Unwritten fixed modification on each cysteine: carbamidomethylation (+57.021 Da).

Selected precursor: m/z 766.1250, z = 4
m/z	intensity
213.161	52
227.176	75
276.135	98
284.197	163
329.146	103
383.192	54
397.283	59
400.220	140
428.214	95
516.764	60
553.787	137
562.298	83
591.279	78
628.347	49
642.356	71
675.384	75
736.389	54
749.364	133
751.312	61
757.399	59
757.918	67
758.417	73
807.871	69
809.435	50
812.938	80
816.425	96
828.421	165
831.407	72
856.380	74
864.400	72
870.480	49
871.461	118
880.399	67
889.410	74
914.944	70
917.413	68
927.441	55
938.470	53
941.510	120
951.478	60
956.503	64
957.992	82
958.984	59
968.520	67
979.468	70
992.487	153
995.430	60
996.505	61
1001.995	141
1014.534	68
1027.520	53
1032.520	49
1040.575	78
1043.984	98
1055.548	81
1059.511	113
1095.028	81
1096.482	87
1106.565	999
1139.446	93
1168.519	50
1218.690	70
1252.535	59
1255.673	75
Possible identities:
1. VAILVDDM[Oxidation]ADTCGTICHAADKLLSAGATR (prob. 90%)
Modifications: oxidation on M8
Mass error: +1.0 ppm
Explained intensity: 15%
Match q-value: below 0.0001
Order not shown by the fragments: V1-I3, V5-M8, A9-D10, G13-L22, S24-R29
Fragment matches:
b3: 284.197
b4: 397.283
y6: 562.298
y7: 675.384
y17^2+: 871.461
y18^2+: 951.478
y19^2+: 1001.995
b10: 1059.511
y21^2+: 1095.028
Probable second peptide in the scan: RISAEGVDIVLDCLCGDNTGK (3+, m/z 764.70): y6 591.279, y7 751.312, b8 828.421, y8 864.400, b9 941.510, b10 1040.575, y10 1139.446, y11 1252.535

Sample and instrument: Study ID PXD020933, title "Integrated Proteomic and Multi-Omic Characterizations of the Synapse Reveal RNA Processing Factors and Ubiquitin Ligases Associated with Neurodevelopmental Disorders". The study covers Homo sapiens and Mus musculus. Conditions of this sample: strain: hiPSC-derived induced neurons; material: induced neurons; time: 3 weeks; extract: postsynaptic density fraction. Cleavage enzyme: trypsin. Peptides were fragmented with HCD and the spectra were recorded on Q Exactive.